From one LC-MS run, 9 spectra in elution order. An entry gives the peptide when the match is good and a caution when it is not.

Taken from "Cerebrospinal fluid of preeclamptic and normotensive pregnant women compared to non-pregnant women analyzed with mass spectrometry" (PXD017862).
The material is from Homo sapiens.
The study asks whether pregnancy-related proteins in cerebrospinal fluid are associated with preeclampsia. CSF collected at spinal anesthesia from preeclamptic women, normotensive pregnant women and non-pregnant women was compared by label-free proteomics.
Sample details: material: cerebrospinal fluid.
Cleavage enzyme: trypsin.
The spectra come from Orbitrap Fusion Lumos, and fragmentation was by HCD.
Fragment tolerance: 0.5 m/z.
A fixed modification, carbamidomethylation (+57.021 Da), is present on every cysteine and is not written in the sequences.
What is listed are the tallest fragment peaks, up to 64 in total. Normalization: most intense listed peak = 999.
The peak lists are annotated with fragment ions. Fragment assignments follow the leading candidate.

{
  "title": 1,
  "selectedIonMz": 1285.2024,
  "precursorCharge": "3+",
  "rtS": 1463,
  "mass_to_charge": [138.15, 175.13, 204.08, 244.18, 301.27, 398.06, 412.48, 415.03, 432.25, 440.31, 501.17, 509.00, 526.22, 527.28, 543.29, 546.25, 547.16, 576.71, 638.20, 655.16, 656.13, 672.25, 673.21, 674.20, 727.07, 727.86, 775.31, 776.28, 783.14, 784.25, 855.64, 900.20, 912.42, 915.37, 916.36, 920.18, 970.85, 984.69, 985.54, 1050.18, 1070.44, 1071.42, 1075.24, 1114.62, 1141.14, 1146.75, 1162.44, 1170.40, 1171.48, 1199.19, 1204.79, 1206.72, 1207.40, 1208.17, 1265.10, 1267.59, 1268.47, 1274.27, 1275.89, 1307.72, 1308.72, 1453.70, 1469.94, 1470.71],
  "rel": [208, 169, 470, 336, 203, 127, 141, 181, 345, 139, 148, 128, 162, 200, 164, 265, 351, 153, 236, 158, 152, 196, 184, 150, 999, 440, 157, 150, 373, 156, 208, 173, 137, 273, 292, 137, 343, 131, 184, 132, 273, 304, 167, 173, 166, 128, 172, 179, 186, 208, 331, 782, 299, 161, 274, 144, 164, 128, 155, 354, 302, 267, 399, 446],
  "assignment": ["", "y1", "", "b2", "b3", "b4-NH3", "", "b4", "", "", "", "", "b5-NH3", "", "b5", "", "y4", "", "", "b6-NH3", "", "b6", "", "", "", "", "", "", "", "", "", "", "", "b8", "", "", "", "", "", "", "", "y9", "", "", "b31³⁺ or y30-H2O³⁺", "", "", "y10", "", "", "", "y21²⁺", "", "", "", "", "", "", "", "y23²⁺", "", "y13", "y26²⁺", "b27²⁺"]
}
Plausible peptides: {"DQGNQEQDPNISNGEEEEEKEPGEVGTHNDNQ[Deamidated]ER via the M+1 peak": "very low", "DQGNQEQDPNISN[Deamidated]GEEEEEKEPGEVGTHNDN[Deamidated]QER": "very low", "DQGNQEQDPNISN[Deamidated]GEEEEEKEPGEVGTHN[Deamidated]DNQER": "very low"}

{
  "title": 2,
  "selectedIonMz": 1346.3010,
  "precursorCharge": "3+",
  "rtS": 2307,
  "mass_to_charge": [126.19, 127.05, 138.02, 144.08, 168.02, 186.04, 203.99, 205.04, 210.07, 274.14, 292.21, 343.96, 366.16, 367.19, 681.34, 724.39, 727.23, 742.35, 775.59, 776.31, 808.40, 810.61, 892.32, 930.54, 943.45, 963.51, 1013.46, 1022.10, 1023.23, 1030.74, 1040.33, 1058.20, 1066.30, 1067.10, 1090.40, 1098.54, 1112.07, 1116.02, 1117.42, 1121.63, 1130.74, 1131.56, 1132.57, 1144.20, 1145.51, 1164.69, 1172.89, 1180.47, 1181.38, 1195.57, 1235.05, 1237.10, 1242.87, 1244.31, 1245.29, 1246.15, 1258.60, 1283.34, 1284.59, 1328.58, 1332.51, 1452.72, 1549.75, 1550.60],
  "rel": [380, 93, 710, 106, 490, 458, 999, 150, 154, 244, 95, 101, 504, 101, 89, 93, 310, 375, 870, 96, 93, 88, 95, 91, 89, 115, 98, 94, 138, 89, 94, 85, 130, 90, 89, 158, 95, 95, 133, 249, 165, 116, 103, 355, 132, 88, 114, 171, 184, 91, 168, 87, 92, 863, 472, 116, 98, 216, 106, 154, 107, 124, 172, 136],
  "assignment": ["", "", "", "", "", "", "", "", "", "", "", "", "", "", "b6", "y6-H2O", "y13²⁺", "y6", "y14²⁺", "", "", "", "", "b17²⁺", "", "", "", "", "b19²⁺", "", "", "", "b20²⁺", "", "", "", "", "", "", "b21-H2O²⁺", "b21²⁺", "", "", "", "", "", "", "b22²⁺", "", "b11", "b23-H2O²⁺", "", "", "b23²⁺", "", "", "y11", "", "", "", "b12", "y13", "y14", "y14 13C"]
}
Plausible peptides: {"SLPMDHPDSSQHGPPFEGQSQVQPPPSQEATPLQQEK via the M+1 peak": "high"}

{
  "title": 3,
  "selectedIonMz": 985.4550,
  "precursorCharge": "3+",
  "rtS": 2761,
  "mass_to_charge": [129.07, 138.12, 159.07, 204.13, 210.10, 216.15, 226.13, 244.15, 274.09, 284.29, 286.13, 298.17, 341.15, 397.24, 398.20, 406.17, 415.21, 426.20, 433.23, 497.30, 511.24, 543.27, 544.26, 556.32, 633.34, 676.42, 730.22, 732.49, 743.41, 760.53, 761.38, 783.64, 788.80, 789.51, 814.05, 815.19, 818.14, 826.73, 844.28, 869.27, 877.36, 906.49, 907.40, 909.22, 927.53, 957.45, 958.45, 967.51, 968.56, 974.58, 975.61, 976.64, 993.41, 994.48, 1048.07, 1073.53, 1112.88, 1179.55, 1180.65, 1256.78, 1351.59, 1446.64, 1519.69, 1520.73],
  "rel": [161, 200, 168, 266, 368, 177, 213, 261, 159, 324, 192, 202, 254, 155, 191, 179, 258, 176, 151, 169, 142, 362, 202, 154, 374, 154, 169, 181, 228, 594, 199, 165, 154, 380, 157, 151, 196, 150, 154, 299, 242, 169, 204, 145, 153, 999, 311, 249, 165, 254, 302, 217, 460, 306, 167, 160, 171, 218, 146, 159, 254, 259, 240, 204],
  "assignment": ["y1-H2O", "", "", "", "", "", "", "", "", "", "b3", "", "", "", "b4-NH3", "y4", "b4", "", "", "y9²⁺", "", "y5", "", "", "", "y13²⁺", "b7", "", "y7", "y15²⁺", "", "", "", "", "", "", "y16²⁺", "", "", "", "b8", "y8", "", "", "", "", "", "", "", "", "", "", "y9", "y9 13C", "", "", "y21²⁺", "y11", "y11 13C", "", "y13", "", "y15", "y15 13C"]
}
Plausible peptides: {"NGNELSDFQTNVDPAGDSVSYSIHSTAK via the M+1 peak": "very high"}

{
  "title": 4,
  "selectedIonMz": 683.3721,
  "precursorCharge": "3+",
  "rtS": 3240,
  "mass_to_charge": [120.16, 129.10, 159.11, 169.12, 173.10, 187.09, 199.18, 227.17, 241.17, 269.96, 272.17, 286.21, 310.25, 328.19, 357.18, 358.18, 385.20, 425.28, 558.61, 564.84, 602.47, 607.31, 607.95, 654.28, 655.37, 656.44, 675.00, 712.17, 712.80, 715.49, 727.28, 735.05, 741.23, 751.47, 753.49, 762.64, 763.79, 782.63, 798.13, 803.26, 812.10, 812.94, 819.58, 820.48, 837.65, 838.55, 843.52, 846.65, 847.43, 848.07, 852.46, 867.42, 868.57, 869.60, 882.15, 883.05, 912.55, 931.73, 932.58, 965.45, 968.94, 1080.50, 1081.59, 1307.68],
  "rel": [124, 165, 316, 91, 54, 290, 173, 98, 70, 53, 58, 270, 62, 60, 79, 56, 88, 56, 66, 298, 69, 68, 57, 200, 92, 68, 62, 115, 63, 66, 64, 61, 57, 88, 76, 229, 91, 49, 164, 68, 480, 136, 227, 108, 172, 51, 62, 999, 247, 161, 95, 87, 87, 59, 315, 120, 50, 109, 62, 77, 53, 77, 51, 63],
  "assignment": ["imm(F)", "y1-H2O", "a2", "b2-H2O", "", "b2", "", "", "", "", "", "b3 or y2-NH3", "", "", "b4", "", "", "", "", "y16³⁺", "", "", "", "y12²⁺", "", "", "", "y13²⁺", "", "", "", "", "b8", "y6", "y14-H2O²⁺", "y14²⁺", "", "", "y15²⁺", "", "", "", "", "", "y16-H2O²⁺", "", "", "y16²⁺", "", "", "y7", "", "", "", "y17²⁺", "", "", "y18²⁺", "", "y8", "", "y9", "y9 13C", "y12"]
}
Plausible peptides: {"SVVAPATDGGLN[Deamidated]LTSTFLRK": "low"}

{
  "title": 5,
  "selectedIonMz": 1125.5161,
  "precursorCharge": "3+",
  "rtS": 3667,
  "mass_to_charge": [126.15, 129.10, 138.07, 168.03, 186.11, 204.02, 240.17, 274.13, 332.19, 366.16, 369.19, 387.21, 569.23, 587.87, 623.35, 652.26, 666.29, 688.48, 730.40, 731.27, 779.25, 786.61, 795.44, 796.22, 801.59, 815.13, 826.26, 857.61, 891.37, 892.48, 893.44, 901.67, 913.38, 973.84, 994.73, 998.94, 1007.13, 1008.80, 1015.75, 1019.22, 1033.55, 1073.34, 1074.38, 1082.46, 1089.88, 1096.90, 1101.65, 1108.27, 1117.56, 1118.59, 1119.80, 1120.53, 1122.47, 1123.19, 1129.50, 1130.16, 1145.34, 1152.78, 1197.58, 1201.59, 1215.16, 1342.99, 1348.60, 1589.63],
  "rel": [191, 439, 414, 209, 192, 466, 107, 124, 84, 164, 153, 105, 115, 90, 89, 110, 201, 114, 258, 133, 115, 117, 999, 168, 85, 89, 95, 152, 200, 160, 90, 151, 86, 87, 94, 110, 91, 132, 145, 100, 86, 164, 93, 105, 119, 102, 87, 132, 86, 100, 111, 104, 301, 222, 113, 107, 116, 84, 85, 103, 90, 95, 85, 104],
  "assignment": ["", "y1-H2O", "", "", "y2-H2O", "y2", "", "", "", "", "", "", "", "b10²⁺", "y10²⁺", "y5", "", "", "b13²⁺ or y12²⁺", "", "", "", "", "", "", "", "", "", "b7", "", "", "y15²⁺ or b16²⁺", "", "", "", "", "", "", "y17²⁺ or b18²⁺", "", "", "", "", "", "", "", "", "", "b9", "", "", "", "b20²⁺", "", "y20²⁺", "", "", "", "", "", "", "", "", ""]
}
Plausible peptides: {"DHNCHNLPEGVADLTQIDVNVQDHFWDGK via the M+1 peak": "moderate"}

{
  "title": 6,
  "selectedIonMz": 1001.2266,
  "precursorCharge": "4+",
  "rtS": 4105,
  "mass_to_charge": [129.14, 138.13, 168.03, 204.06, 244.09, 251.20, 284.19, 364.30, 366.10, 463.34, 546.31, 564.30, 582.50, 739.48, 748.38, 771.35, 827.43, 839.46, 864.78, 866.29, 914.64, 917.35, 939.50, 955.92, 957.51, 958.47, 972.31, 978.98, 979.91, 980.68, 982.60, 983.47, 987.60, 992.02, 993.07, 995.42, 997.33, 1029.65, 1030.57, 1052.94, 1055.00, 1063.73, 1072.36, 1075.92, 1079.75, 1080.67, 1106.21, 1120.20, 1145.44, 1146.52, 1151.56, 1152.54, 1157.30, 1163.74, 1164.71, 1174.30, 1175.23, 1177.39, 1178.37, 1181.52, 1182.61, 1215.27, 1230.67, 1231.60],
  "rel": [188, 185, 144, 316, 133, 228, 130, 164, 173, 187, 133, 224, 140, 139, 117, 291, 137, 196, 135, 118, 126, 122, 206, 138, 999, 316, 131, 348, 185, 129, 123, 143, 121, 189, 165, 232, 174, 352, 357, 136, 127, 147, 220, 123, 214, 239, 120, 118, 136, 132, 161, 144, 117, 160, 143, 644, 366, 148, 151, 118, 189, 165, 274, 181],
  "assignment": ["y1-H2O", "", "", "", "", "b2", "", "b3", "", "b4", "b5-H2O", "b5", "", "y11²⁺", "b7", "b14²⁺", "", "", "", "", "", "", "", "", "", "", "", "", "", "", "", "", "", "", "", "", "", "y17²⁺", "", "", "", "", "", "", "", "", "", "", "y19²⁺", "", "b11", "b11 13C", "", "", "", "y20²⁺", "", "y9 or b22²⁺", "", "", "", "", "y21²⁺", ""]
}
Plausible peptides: {"HLIVTPSGCGEQN[Deamidated]M[Oxidation]IGMTPTVIAVHYLDETEQWEK via the M+1 peak": "moderate", "HLIVTPSGCGEQ[Deamidated]NM[Oxidation]IGMTPTVIAVHYLDETEQWEK via the M+1 peak": "very low"}

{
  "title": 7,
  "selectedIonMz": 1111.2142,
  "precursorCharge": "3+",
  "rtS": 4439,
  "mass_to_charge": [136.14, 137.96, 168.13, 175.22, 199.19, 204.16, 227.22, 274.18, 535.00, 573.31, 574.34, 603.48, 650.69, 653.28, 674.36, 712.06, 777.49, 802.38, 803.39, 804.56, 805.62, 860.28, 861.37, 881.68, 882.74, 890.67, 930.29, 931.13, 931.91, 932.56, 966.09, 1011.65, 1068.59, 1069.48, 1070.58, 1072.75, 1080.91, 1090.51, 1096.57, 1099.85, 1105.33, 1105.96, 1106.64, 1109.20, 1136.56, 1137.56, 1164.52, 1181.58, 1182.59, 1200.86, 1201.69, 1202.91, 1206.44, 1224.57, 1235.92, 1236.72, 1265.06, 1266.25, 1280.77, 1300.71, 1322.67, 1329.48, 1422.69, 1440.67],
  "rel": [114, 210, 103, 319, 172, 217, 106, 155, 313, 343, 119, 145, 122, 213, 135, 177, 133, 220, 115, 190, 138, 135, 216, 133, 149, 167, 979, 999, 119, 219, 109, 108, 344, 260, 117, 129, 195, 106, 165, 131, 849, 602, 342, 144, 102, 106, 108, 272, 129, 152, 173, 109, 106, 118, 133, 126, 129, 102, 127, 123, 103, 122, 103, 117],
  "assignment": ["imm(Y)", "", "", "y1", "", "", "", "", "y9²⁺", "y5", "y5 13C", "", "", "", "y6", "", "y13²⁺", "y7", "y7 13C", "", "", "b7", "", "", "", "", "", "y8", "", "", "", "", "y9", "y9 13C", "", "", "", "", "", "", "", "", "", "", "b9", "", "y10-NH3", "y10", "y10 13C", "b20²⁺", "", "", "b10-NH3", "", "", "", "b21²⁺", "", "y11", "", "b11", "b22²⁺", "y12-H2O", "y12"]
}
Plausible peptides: {"RMPCAEDYLSVVLN[Deamidated]QLCVLHEKTPVSDR via the M+1 peak": "low", "RMPCAEDYLSVVLNQ[Deamidated]LCVLHEKTPVSDR via the M+1 peak": "very low"}

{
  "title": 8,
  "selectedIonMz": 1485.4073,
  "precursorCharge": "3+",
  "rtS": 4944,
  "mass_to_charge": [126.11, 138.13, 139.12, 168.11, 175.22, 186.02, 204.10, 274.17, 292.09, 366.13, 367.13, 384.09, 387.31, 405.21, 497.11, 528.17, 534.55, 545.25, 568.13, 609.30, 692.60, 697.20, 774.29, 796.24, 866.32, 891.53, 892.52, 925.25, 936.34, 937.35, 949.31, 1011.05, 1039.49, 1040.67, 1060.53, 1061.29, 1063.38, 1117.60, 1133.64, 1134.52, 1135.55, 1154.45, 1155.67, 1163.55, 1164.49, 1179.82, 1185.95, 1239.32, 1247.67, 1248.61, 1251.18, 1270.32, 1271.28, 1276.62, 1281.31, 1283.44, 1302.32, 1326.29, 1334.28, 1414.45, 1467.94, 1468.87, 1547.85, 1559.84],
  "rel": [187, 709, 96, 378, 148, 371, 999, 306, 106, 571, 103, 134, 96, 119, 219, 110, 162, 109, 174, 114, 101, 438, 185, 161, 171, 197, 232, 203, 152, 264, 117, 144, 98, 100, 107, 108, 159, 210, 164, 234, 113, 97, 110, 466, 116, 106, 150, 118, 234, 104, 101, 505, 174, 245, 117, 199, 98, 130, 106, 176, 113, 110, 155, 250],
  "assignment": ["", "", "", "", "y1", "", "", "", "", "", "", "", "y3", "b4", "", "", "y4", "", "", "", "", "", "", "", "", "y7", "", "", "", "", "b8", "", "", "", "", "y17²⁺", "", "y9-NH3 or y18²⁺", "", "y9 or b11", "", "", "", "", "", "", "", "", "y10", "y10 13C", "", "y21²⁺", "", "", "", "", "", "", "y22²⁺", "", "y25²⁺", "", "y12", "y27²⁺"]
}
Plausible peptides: {"AGFEWNEDGAGTTPSPGLQPAHLTFPLDYHLNQ[Deamidated]PFIFVLR": "low", "AGFEWNEDGAGTTPSPGLQPAHLTFPLDYHLN[Deamidated]QPFIFVLR": "very low"}
Same sequence; the site is what is uncertain.

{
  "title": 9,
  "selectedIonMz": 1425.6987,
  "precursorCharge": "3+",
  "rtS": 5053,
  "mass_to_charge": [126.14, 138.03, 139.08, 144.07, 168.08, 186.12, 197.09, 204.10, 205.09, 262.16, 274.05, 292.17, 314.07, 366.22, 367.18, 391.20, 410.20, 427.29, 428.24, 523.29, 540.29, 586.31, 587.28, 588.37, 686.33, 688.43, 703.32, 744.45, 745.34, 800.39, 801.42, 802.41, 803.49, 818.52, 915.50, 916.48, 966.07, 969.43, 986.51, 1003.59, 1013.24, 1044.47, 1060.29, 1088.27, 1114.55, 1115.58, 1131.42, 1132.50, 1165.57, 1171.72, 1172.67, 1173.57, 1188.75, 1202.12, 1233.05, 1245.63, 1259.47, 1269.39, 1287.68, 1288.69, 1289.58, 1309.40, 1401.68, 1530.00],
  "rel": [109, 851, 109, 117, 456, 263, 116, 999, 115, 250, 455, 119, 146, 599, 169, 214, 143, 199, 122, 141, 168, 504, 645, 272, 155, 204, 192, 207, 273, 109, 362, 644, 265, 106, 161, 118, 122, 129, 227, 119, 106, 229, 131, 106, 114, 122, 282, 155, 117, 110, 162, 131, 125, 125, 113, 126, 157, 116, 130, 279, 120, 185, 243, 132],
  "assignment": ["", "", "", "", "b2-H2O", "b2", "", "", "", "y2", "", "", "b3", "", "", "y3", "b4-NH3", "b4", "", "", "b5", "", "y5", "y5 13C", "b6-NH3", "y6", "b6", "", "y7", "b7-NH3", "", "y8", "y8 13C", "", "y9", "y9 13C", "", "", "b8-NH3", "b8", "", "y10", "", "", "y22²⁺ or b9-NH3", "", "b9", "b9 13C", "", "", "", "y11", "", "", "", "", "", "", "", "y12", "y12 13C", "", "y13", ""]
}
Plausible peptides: {"QGQIIYNWQGAQSTQDEVAASAILTAQLDEELGGTPVQ[Deamidated]SR via the M+1 peak": "moderate", "QGQIIYNWQ[Deamidated]GAQSTQDEVAASAILTAQLDEELGGTPVQ[Deamidated]SR": "very low", "QGQIIYNWQGAQSTQ[Deamidated]DEVAASAILTAQLDEELGGTPVQ[Deamidated]SR": "very low", "QGQIIYNWQGAQ[Deamidated]STQDEVAASAILTAQLDEELGGTPVQ[Deamidated]SR": "very low"}